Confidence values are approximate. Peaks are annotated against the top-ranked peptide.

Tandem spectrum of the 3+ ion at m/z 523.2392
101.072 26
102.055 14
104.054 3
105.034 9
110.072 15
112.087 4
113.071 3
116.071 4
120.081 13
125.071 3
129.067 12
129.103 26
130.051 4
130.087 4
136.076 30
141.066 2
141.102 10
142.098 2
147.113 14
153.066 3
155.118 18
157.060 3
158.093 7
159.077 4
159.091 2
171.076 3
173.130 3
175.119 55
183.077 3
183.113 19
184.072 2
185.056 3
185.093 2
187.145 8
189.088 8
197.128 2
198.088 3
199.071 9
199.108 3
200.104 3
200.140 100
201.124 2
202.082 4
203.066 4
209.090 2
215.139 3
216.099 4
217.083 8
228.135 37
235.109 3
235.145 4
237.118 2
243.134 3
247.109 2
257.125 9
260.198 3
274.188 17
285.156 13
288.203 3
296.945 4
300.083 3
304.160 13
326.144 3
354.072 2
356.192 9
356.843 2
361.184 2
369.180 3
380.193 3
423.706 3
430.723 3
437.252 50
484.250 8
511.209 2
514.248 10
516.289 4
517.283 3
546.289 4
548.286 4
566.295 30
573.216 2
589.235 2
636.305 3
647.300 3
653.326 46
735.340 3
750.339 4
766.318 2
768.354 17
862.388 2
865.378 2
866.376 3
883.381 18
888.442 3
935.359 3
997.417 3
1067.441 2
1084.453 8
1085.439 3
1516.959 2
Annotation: 175.12: y1 +R; 274.19: y2 +V; 437.25: y3 +Y; 566.30: y4 +E; 653.33: y5 +S; 768.35: y6 +D; 883.38: y7 +D; 997.42: y8 +N; 1084.45: y9 +S; 228.14: b2 +NI; 285.16: b3 +G; 356.19: b4 +A; 484.25: b5 +Q; 158.09: y1-NH3; 548.29: y4-H2O; 636.31: y5-NH3; 750.34: y6-H2O; 865.38: y7-H2O; 200.14: a2; 129.07: int GA; 184.07: int SN-H2O; 185.06: int DS-H2O; 189.09: int SE-CO; 198.09: int QS-H2O; 199.07: int SE-H2O; 200.10: int AQ; 202.08: int SN; 203.07: int DS; 216.10: int QS; 217.08: int SE; 257.13: int GAQ; 101.07: immonium Q; 102.06: immonium E; 112.09: immonium R-NH3; 136.08: immonium Y
Proposed sequence: NIGAQSNDDSEYVR (0.99)
PTMs: none
Formula: C63H98N20O27
Calculated mass: 1566.6910 Da
Intensity explained: 65%
Cleavages seen: 12 of 13
Source protein: Cytochrome P450 4V2 (CYP4V2, Q6ZWL3)
Observed mass: 1566.696 Da
Order taken from the database: N1-I2

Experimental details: Biological source: Homo sapiens. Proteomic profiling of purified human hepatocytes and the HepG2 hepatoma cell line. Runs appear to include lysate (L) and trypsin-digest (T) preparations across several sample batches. Conditions of this sample: method: Q Exactive, LC-MS/MS. The proteins were cleaved with trypsin. Ion dissociation was performed by HCD.